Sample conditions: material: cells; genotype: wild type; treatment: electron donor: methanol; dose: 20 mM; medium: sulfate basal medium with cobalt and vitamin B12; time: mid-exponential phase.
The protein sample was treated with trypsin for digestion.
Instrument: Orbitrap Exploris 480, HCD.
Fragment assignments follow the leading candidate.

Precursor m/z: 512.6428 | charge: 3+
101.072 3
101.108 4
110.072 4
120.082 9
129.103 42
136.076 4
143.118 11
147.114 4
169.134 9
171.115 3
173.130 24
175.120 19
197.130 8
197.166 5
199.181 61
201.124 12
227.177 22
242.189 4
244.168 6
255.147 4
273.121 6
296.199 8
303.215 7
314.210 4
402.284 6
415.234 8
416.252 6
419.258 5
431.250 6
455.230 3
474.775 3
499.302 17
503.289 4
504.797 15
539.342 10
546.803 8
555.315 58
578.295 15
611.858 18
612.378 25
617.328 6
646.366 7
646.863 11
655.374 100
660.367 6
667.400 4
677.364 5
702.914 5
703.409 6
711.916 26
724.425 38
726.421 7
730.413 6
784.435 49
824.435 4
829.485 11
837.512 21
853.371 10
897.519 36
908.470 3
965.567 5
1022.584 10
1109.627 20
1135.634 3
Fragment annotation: 101.072 imm Q, 101.108 imm K, 110.072 imm H, 143.118 int IG-CO, 171.115 int IG, 173.130 int LS-CO, 175.120 y1, 199.181 a2, 201.124 int LS, 227.177 b2, 273.121 int SGQ, 296.199 b3-H2O, 303.215 y2, 314.210 b3, 402.284 y3, 419.258 y7²⁺, 474.775 y8-NH3²⁺, 503.289 y9-NH3²⁺, 539.342 y4, 546.803 y10-NH3²⁺, 555.315 y10²⁺, 611.858 y11²⁺, 646.366 y12-H2O²⁺, 646.863 y12-NH3²⁺, 655.374 y12²⁺, 667.400 y5, 702.914 y13-H2O²⁺, 703.409 y13-NH3²⁺, 711.916 y13²⁺, 724.425 y6, 837.512 y7, 965.567 y8, 1022.584 y9, 1109.627 y10
Rank 1: ILSLSGQIGQHVKR (high, 99%)
Modified residues: none
Formula: C67H118N22O19
Calculated monoisotopic mass: 1534.8944 Da
Mass error: +7.9 ppm
Backbone bonds with an ion: 13 of 13
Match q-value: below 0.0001
From protein: HlyD family secretion protein (C3Y92_01720, A0A4P6HHR7)
Residues: 64-77
Order taken from the database: none